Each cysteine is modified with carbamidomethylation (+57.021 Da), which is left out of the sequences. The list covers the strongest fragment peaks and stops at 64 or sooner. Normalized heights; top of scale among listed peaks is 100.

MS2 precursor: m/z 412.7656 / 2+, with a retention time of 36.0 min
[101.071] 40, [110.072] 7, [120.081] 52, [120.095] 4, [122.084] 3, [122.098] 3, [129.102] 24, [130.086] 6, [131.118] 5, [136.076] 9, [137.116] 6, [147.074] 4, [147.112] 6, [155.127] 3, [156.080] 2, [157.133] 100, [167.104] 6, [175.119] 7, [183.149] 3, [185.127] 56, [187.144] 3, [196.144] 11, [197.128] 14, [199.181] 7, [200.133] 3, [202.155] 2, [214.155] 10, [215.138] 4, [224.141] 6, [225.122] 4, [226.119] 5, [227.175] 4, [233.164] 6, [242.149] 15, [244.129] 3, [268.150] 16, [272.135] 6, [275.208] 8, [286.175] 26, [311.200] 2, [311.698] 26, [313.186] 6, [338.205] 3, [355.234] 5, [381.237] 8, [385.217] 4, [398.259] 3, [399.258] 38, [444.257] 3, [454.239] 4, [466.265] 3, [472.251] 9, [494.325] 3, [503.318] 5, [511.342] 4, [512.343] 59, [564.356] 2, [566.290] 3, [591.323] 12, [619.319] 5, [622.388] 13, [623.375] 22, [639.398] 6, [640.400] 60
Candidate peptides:
* ALQLLTR(+10) - 0.98
Elemental formula: C30[13C]6H67N7[15N]4O10 | Calculated mass: 823.5155 Da | Explained intensity: 63% | Cleavages seen: 5 of 6 | Residues the ladder does not order: A1-L2
Fragment ions:
[101.071] 40 imm Q, [110.072] 7 ?, [120.081] 52 ?, [120.095] 4 ?, [122.084] 3 ?, [122.098] 3 ?, [129.102] 24 ?, [130.086] 6 ?, [131.118] 5 ?, [136.076] 9 ?, [137.116] 6 ?, [147.074] 4 ?, [147.112] 6 ?, [155.127] 3 ?, [156.080] 2 ?, [157.133] 100 a2, [167.104] 6 ?, [175.119] 7 ?, [183.149] 3 ?, [185.127] 56 b2, [187.144] 3 internal LT-28, [196.144] 11 ?, [197.128] 14 internal LT-18, [199.181] 7 internal LL-28, [200.133] 3 ?, [202.155] 2 ?, [214.155] 10 internal LQ-28, [215.138] 4 internal LT, [224.141] 6 ?, [225.122] 4 ?, [226.119] 5 ?, [227.175] 4 internal LL, [233.164] 6 ?, [242.149] 15 internal LQ, [244.129] 3 ?, [268.150] 16 ?, [272.135] 6 ?, [275.208] 8 ?, [286.175] 26 y2, [311.200] 2 ?, [311.698] 26 y5-18(2+), [313.186] 6 b3, [338.205] 3 ?, [355.234] 5 internal LQL, [381.237] 8 ?, [385.217] 4 ?, [398.259] 3 ?, [399.258] 38 y3, [444.257] 3 ?, [454.239] 4 ?, [466.265] 3 ?, [472.251] 9 ?, [494.325] 3 ?, [503.318] 5 ?, [511.342] 4 ?, [512.343] 59 y4, [564.356] 2 ?, [566.290] 3 ?, [591.323] 12 ?, [619.319] 5 ?, [622.388] 13 b6-18, [623.375] 22 b6-17, [639.398] 6 ?, [640.400] 60 b6

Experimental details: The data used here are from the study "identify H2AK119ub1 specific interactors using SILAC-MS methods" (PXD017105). Biological source: Homo sapiens. Cleaved with trypsin. The fragmentation method was HCD, and the measurements were made on Q Exactive.